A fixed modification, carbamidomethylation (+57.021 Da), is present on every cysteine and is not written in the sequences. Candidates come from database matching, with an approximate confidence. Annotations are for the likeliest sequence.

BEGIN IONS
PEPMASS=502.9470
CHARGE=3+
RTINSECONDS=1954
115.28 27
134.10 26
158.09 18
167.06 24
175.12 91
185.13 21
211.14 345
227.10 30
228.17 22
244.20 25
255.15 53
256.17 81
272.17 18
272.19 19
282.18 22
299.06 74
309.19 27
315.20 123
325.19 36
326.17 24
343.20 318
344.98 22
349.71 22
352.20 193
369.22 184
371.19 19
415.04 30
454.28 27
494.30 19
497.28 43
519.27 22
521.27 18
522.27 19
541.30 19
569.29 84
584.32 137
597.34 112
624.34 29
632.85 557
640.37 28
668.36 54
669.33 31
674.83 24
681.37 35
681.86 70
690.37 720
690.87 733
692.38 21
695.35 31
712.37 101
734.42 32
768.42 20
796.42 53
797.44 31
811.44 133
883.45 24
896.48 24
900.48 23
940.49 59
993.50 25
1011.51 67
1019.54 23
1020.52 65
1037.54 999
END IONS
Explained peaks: y9 = 1037.54, y12²⁺ M+1 = 690.87, y12²⁺ = 690.37, y11²⁺ = 632.85, int(DAK(me2)) = 343.20, y3-NH3 = 352.20, y3 = 369.22, y5 = 584.32, y7 = 811.44, y10²⁺ = 597.34, y6 = 712.37, y1 = 175.12, y12-NH3²⁺ = 681.86, y9-NH3 = 1020.52, y8 = 940.49, y2-NH3 = 255.15, y4 = 497.28, y6-NH3 = 695.35, int(PE) = 227.10, y11-NH3²⁺ = 624.34, int(PEV) = 326.17, y9-H2O = 1019.54, int(AK(me2)) = 228.17, y9²⁺ = 519.27, y2 = 272.17, y1-NH3 = 158.09
Possible sequences:
  (me2)-VDAK(me2)PEVQSQPPR | 0.90
Theoretical neutral mass: 1505.8202 Da
Precursor mass error: -0.7 ppm
Share of listed intensity explained: 75%
Bonds covered: 12 of 12
Source protein: Ras GTPase-activating protein-binding protein 2 (G3bp2, P97379)
Protein positions: 278-290
Organism: Mus musculus
Order not shown by the fragments: none

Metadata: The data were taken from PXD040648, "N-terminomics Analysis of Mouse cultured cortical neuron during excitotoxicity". The sample analysed here came from Mus musculus. Conditions of this sample: strain: C57BL/6; material: primary cortical neurons (embryonic, 7 days in vitro); medium: neurobasal medium with B27; extract: N-terminal peptide enrichment (TAILS); fraction: fraction 1. Protein cleavage by trypsin. Precursors were fragmented using HCD; instrument: LTQ Orbitrap.